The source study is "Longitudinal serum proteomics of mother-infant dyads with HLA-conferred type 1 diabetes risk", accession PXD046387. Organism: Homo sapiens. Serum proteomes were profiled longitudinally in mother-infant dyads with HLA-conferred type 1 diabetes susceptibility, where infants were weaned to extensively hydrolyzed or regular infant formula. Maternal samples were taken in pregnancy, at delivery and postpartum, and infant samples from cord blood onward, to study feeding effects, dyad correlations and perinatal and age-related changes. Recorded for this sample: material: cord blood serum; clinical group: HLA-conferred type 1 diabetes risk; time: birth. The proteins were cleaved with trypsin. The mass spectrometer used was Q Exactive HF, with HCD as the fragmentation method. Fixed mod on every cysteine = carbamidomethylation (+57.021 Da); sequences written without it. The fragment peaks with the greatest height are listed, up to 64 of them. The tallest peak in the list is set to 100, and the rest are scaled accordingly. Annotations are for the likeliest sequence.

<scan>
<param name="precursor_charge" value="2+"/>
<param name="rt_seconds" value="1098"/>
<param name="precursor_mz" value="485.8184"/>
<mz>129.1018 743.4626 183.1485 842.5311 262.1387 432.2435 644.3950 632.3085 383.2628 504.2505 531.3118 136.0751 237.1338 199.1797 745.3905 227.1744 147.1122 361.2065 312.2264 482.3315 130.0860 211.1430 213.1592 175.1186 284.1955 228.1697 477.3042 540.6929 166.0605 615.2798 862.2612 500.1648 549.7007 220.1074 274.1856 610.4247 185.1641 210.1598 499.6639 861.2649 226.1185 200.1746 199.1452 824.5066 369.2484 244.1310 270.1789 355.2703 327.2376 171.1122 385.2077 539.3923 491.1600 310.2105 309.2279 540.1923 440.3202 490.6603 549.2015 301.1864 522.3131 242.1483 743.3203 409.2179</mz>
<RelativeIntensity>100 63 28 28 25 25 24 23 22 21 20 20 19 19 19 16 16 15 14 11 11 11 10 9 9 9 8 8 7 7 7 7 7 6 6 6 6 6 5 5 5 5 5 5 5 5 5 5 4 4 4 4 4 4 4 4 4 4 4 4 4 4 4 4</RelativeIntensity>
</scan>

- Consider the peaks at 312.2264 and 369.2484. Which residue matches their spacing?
  The gap comes to 57.0220. The residue that fits is glycine (G), residue mass 57.0215.

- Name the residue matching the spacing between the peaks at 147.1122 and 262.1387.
  That is a gap of 115.0265, so it matches aspartate (D) (residue mass 115.0269).

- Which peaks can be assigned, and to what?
  147.1122 (y1 +K), 262.1387 (y2 +D), 361.2065 (y3 +V), 213.1592 (b2 +IV), 312.2264 (b3 +V), 369.2484 (b4 +G), 482.3315 (b5 +I), 610.4247 (b6 +K), 129.1018 (y1-H2O), 130.0860 (y1-NH3), 244.1310 (y2-H2O), 185.1641 (a2), 477.3042 (precursor-NH3++)

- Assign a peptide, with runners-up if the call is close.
  IVVGIKVDK (0.99)